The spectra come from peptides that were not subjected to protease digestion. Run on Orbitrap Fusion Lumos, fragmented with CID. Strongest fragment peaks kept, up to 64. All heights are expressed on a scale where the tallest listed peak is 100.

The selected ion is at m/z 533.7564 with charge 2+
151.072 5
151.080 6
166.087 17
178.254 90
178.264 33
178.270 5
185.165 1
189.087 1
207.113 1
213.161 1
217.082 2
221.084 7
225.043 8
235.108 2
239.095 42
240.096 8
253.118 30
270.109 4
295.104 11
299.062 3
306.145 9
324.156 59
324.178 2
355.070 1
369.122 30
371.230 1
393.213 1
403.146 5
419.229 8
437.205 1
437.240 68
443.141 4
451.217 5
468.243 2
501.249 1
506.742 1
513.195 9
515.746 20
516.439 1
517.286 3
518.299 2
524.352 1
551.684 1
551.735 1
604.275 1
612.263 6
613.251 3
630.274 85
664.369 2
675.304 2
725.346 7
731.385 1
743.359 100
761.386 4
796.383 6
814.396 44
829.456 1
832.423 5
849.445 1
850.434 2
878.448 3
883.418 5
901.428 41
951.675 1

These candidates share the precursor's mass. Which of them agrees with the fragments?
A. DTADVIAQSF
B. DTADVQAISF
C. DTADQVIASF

DTADQVIASF, listed as C.

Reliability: 0.99
Fragment ions: 166.087 -> y(1), 253.118 -> y(2), 324.156 -> y(3), 437.240 -> y(4), 664.369 -> y(6), 850.434 -> y(8), 217.082 -> b(2), 403.146 -> b(4), 630.274 -> b(6), 743.359 -> b(7), 814.396 -> b(8), 901.428 -> b(9), 235.108 -> y(2)-H2O, 306.145 -> y(3)-H2O, 419.229 -> y(4)-H2O, 518.299 -> y(5)-H2O, 761.386 -> y(7)-H2O, 832.423 -> y(8)-H2O, 270.109 -> b(3)-H2O, 513.195 -> b(5)-H2O, 612.263 -> b(6)-H2O, 613.251 -> b(6)-NH3, 725.346 -> b(7)-H2O, 796.383 -> b(8)-H2O, 883.418 -> b(9)-H2O, 189.087 -> a(2), 185.165 -> internal VI-CO, 213.161 -> internal VI, 371.230 -> internal VIAS